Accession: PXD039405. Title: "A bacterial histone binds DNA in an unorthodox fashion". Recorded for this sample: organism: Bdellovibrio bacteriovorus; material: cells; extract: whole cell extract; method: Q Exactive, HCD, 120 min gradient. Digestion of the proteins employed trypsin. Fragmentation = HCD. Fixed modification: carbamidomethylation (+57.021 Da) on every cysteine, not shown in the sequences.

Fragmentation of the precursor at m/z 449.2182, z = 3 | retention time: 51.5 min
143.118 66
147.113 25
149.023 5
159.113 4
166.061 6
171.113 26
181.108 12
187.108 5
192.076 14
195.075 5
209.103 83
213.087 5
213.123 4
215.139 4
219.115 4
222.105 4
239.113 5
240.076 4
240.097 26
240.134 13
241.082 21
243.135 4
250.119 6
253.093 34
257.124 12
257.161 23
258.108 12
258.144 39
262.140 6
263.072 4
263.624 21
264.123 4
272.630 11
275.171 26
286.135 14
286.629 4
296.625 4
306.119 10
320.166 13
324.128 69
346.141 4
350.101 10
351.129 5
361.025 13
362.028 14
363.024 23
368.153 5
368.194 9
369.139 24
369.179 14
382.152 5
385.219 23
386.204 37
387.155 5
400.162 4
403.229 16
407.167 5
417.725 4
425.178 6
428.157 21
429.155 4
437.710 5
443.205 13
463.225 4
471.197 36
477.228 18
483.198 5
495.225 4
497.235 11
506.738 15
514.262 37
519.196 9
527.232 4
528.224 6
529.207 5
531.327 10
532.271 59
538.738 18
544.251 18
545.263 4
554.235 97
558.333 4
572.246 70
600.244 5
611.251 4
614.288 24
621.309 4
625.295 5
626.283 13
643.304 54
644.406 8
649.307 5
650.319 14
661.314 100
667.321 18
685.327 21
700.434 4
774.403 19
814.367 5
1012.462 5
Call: AHDFTLEEQQK (99%)
Formula: C58H88N16O21; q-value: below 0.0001; From protein: Schlafen group 3-like DNA/RNA helicase domain-containing protein (Bd2676, Q6MJU2); Residues: 28-38; Species: Bdellovibrio bacteriovorus; Order not shown by the fragments: A1-H2
Fragment annotation: 147.11 [y1], 181.11 [a2], 209.10 [b2], 215.14 [TL internal], 240.10 [EQ-H2O internal], 243.14 [LE internal], 253.09 [HD internal], 257.12 [QQ internal], 257.16 [y2-H2O], 258.11 [EQ internal], 258.14 [y2-NH3], 275.17 [y2], 286.63 [b5++], 306.12 [b3-H2O], 324.13 [b3], 385.22 [y3-H2O], 386.20 [y3-NH3], 400.16 [HDF internal], 403.23 [y3], 443.21 [a4], 471.20 [b4], 514.26 [y4-H2O], 527.23 [b9-H2O++], 532.27 [y4], 544.25 [a5], 554.24 [b5-H2O], 572.25 [b5], 643.30 [y5-H2O], 661.31 [y5], 667.32 [b6-H2O], 685.33 [b6], 774.40 [y6], 814.37 [b7]